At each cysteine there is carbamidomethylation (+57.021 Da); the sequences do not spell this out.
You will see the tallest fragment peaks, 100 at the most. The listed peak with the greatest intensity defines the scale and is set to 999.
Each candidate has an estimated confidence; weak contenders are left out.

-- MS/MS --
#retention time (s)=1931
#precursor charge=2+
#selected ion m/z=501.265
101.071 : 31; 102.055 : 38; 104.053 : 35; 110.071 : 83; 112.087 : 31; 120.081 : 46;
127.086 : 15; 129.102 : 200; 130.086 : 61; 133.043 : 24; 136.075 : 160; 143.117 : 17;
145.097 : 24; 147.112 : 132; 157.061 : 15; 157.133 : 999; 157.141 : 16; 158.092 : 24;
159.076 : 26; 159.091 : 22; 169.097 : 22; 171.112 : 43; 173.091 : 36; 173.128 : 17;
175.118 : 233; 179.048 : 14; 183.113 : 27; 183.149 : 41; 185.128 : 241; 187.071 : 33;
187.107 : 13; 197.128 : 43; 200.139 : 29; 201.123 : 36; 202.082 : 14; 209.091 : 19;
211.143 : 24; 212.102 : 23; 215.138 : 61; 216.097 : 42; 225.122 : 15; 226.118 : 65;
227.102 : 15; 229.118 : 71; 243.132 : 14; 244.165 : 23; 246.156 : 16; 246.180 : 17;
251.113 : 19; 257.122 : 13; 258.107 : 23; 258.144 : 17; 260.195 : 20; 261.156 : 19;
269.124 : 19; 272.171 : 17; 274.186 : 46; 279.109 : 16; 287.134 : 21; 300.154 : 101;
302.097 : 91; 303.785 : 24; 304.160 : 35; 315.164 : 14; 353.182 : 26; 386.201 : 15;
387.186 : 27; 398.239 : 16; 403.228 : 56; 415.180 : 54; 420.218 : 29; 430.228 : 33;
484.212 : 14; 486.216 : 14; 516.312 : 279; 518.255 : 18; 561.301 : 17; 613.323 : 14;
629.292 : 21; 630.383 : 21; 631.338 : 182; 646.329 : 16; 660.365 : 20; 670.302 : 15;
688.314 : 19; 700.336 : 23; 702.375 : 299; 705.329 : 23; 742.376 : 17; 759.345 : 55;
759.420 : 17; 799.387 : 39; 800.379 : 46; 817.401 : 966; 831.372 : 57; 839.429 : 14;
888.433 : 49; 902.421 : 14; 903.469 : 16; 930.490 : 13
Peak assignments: 102.055: immonium E; 112.087: immonium R-17; 157.133: a(2); 158.092: y(1)-17; 159.076: int(DA-28); 175.118: y(1); 185.128: b(2); 187.071: int(DA); 201.123: int(ID-28); 229.118: int(ID); 287.134: y(2)-17; 300.154: b(3); 302.097: int(DAD); 304.160: y(2); 353.182: b(4)-18; 386.201: y(3)-17; 403.228: y(3); 415.180: int(IDAD); 486.216: b(5); 516.312: y(4); 613.323: y(5)-18; 631.338: y(5); 702.375: y(6); 799.387: y(7)-18; 800.379: y(7)-17; 817.401: y(7); 930.490: y(8)
Best hit: AIDADLVER
Confidence: high
Elemental formula: C42H72N12O16 | Theoretical neutral mass: 1000.5189 Da | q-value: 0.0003 | Protein match: Uncharacterized protein LOC116295926 (LOC116295926, A0A6P8I4M2) | Position in protein: 283-291 | Observed mass: 1000.515 Da

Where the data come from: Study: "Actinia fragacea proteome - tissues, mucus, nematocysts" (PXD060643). The sample was sourced from Actinia fragacea. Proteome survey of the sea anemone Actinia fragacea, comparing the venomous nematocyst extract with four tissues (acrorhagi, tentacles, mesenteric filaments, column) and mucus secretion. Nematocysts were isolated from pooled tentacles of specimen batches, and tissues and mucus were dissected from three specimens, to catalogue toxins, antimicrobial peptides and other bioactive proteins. Proteolytic enzyme: trypsin. Instrument used: Q Exactive HF. Fragmentation used: HCD.